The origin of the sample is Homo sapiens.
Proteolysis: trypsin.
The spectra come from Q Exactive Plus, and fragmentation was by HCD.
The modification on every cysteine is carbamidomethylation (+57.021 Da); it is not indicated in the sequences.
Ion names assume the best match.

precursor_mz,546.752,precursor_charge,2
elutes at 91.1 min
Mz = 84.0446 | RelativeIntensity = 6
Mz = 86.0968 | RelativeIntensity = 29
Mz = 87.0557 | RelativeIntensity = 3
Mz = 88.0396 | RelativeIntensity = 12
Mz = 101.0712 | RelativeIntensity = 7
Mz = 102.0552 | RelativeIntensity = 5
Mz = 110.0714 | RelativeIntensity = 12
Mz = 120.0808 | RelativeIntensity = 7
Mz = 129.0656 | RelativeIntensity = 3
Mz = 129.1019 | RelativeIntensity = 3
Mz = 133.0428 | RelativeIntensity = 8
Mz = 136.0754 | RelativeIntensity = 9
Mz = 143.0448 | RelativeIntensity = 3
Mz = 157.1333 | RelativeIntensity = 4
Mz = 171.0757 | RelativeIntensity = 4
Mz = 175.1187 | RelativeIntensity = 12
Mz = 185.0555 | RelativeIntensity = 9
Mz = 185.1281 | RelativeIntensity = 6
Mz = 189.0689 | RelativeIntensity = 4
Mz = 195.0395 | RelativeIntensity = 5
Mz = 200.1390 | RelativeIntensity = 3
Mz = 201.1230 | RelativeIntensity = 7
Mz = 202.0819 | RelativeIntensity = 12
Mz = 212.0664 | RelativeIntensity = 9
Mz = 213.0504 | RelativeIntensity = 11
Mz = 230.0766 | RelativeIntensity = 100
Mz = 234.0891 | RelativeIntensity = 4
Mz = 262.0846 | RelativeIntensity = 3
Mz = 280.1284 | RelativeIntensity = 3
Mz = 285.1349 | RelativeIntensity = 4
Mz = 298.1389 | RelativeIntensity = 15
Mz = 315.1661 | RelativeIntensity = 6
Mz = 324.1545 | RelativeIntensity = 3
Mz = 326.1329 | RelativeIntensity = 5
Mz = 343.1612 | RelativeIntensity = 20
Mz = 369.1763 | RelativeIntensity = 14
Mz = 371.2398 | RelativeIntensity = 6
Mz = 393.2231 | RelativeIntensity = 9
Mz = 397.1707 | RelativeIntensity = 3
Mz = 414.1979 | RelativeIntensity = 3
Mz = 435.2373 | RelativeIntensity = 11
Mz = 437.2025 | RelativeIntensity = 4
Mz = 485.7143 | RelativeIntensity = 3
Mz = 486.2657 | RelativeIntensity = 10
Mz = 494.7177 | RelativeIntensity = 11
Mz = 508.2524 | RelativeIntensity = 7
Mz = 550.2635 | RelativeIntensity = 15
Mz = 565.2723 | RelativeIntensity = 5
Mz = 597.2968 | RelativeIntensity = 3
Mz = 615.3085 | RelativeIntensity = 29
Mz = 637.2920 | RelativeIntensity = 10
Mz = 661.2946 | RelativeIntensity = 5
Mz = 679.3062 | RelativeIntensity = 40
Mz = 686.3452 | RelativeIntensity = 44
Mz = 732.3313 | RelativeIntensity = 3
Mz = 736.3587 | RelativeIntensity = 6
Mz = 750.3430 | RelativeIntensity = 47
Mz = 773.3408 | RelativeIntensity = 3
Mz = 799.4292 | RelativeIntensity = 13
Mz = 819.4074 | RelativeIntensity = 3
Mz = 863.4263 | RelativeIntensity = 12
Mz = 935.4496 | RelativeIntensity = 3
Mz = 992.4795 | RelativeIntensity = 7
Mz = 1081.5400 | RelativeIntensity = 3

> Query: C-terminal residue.
Arginine, R.

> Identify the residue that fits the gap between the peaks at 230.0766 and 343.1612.
They sit 113.0846 apart, and that matches leucine or isoleucine (L/I) (residue mass 113.0841).

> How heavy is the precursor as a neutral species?
Using (m/z − 1.00728) × 2, the mass is 1091.489 Da.

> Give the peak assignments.
175.1187,y1 +R
435.2373,y3 +IM(ox)
550.2635,y4 +D
679.3062,y5 +E
750.3430,y6 +A
863.4263,y7 +L
230.0766,b2 +DN
343.1612,b3 +L
414.1979,b4 +A
371.2398,y3-CH4SO
486.2657,y4-CH4SO
615.3085,y5-CH4SO
661.2946,y5-H2O
686.3452,y6-CH4SO
732.3313,y6-H2O
799.4292,y7-CH4SO
212.0664,b2-H2O
213.0504,b2-NH3
326.1329,b3-NH3
397.1707,b4-NH3
88.0396,a1
202.0819,a2
315.1661,a3
157.1333,int. LA-CO
185.1281,int. LA
84.0446,E-H2O immonium
86.0968,L/I immonium
87.0557,N immonium
102.0552,E immonium

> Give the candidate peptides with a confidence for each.
DNLAEDIM(ox)R (firm)